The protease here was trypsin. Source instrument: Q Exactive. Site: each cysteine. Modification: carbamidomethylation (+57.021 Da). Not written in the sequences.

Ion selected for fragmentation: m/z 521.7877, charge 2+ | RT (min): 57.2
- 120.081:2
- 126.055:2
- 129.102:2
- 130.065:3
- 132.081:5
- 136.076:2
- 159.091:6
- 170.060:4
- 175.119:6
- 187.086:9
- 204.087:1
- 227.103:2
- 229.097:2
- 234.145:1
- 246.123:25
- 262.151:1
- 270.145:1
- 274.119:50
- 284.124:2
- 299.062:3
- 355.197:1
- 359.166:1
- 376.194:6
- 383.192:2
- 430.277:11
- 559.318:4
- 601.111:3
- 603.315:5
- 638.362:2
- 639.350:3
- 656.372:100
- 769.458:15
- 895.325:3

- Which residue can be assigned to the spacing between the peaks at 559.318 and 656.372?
  Difference 97.054, in line with proline (P) (residue mass 97.053).

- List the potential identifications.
  SWIPEGVVR, 0.99

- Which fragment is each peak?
    159.09 imm W
  175.12 y1
  227.10 int. PE
  246.12 a2
  274.12 b2
  284.12 int. PEG
  383.19 int. PEGV
  430.28 y4
  559.32 y5
  638.36 y6-H2O
  639.35 y6-NH3
  656.37 y6
  769.46 y7

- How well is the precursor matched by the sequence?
  The calculated m/z equals 521.7876; accordingly, the error equals +0.1 ppm.

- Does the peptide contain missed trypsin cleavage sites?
  None were missed.

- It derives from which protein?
  Ras-related protein Rab-27A (RAB27A, P51159, Homo sapiens), residues 192 to 200 (other genes whose proteins hold it: 1).

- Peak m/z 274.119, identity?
  Assignment for m/z 274.119: b2, i.e. the first 2 residues (SW), charge 1+.